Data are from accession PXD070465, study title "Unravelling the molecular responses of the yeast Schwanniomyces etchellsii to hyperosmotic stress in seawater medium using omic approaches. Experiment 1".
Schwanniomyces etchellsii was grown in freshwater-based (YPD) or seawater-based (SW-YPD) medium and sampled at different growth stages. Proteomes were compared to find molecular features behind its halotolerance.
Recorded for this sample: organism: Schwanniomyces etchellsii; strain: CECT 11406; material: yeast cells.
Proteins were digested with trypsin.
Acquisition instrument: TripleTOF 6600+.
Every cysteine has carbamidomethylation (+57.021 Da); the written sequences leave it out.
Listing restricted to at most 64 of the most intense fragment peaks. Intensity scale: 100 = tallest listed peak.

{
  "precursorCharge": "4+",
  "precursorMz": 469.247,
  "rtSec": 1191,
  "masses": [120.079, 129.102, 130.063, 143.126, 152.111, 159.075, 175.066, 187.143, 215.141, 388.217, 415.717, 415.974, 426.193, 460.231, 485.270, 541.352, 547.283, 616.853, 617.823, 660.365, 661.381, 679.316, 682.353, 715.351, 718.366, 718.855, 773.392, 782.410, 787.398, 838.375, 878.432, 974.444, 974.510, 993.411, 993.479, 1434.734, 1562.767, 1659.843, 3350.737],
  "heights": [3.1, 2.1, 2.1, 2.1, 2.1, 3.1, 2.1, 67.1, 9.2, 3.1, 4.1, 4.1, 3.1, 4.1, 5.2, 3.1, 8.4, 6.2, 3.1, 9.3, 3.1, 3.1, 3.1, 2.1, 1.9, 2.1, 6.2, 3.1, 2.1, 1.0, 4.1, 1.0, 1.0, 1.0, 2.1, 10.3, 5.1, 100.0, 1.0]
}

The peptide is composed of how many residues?
It has 16 residues.

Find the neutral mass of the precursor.
1872.959 Da, calculated as (m/z − 1.00728) × 4.

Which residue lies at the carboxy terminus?
Residue: lysine (K).

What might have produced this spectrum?
  TIPQAEKLDSMLEDRK, probability 99%

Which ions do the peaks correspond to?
[(152.111, "y2^2+"), (547.283, "y4"), (660.365, "y5"), (878.432, "y7"), (993.479, "y8"), (617.823, "y10^2+"), (682.353, "y11^2+"), (1434.734, "y12"), (1562.767, "y13"), (1659.843, "y14"), (415.717, "y14^4+"), (215.141, "b2"), (129.102, "y1-H2O"), (773.392, "y6-H2O"), (187.143, "a2")]